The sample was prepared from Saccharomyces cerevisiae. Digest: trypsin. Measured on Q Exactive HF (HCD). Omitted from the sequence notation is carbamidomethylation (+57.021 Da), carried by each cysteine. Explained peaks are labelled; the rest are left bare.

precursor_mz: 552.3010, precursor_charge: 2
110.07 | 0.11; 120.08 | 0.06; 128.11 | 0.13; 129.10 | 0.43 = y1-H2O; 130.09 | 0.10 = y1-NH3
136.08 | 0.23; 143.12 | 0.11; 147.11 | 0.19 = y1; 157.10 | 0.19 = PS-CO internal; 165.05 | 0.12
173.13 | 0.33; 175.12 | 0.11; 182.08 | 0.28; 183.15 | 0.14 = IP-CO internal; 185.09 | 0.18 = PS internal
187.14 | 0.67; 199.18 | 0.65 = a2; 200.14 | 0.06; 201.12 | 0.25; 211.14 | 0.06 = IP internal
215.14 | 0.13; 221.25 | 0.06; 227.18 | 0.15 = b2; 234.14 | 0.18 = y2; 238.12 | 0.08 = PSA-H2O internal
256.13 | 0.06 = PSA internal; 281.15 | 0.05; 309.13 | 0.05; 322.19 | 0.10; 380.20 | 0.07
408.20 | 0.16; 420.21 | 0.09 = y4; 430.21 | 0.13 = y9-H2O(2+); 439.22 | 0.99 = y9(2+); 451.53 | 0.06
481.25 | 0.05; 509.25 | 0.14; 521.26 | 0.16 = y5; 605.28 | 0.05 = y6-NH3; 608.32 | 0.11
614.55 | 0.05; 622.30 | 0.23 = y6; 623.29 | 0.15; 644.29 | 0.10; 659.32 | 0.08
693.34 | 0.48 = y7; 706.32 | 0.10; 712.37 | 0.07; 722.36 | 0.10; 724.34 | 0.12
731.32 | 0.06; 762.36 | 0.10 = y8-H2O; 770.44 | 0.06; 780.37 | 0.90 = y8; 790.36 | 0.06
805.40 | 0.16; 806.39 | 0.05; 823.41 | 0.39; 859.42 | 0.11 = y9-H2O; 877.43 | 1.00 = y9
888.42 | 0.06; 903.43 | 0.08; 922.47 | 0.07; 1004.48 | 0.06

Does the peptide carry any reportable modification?
No modification to report.

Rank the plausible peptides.
* LIPSATTGESK 99%

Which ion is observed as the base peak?
The peak at m/z 877.43 comes from y9, that is, the last 9 residues (PSATTGESK), charge 1+.